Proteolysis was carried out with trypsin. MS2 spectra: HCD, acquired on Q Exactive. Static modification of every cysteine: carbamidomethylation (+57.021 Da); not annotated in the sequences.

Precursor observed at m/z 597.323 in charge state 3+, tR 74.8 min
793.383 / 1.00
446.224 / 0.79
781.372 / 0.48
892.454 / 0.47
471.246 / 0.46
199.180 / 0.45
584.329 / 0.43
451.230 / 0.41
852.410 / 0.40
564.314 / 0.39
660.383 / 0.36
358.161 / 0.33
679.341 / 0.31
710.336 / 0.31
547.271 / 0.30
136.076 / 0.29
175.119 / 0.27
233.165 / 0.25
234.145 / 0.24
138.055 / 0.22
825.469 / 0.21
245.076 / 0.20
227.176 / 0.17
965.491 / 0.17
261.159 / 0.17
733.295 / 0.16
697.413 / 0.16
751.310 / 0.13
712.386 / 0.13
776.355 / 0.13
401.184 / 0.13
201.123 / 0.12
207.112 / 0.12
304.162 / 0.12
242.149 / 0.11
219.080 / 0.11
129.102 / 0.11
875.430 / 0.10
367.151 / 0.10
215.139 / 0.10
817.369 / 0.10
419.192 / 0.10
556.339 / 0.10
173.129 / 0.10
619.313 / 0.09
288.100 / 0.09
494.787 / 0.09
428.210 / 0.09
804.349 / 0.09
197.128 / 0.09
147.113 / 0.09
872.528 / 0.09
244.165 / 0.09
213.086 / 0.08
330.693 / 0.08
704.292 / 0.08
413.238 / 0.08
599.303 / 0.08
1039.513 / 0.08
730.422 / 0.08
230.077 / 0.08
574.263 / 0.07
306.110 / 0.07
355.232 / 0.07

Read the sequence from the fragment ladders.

The precursor at m/z 597.323, charge 3+, has a neutral mass of 1788.947 Da.

For the y series, read from the C-terminus and start from water plus a proton (19.018):
y1 147.113: +128.095 = K
y2 234.145: +87.032 = S
y4 446.224: +212.079 = a gap, perhaps D + P
y5 547.271: +101.047 = T
y6 710.336: +163.065 = Y
y7 781.372: +71.036 = A
y8 852.410: +71.038 = A
y9 965.491: +113.081 = L/I
From the last y ion up to MH+: 824.46 = residues not identified by this step

b series, read from the N-terminus, starting from a proton (1.007):
b2 227.176: +226.169 = a mass that would fit L/I + L/I
b4 471.246: +244.070 = a gap, perhaps D + E, or M(+15.99) + P
b5 584.329: +113.083 = L/I
b6 697.413: +113.084 = L/I
b7 825.469: +128.056 = Q

Putting the steps together: (226.169 Da)(244.070 Da)LLQLAAYT(212.079 Da)SK. This is not a full sequence. Leu and Ile weigh the same, so both are written L.

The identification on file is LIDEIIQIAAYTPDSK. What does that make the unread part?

Gap 226.169 -> LI (226.168)
Gap 244.070 -> DE (244.070)
Gap 212.079 -> PD (212.080)
Whole peptide: calculated 1788.951 Da, measured 1788.947.

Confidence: secure
Explained peaks:
129.102 → y1-H2O+
136.076 → Y immonium
147.113 → y1+
199.180 → a2+
227.176 → b2+
234.145 → y2+
355.232 → IIQ internal
358.161 → IDE internal
428.210 → y4-H2O+
446.224 → y4+
471.246 → b4+
547.271 → y5+
584.329 → b5+
697.413 → b6+
710.336 → y6+
781.372 → y7+
825.469 → b7+
852.410 → y8+
965.491 → y9+